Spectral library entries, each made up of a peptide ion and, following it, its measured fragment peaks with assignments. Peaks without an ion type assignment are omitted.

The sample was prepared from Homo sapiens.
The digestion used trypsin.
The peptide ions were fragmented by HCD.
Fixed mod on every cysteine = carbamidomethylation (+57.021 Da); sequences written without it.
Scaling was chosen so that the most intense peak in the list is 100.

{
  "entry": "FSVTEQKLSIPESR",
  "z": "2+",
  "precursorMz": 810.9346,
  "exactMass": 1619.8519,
  "MZ": [120.081, 175.119, 201.123, 207.113, 213.086, 217.097, 231.097, 235.107, 240.097, 257.160, 258.107, 262.151, 270.144, 288.154, 316.165, 334.175, 359.155, 417.213, 435.221, 471.220, 488.246, 520.298, 520.791, 529.303, 546.254, 564.265, 584.817, 593.820, 601.330, 644.347, 674.313, 688.362, 692.320, 693.880, 737.400, 801.445, 801.926, 820.417, 915.494, 916.484, 929.540, 933.502, 1002.527, 1020.530, 1040.570, 1057.599, 1115.608, 1133.623, 1186.641, 1287.694, 1359.722],
  "ab": [5, 7, 4, 5, 2, 4, 6, 12, 2, 6, 3, 41, 4, 2, 12, 3, 7, 7, 7, 8, 100, 3, 4, 3, 8, 6, 3, 3, 19, 20, 7, 59, 5, 15, 9, 67, 17, 7, 7, 4, 40, 20, 8, 8, 4, 31, 16, 10, 19, 17, 4],
  "label": ["imm(F)", "y1", "int. VT", "a2", "int. TE-18", "b2-18", "int. TE", "b2", "int. EQ-18", "int. QK", "int. EQ", "y2", "int. SVT-18", "int. SVT", "b3-18", "b3", "int. TEQ", "b4-18", "b4", "y4-17", "y4", "y9-18(2+)", "y9-17(2+)", "y9(2+)", "b5-18", "b5", "y10-18(2+)", "y10(2+)", "y5", "y11(2+)", "b6-18", "y6", "b6", "y12(2+)", "y13(2+)", "y7", "prec-18(2+)", "b7", "b8-18", "b8-17", "y8", "b8", "b9-18", "b9", "y9-17", "y9", "b10-18", "b10", "y10", "y11", "b12"]
}
ID confidence: confident, 99%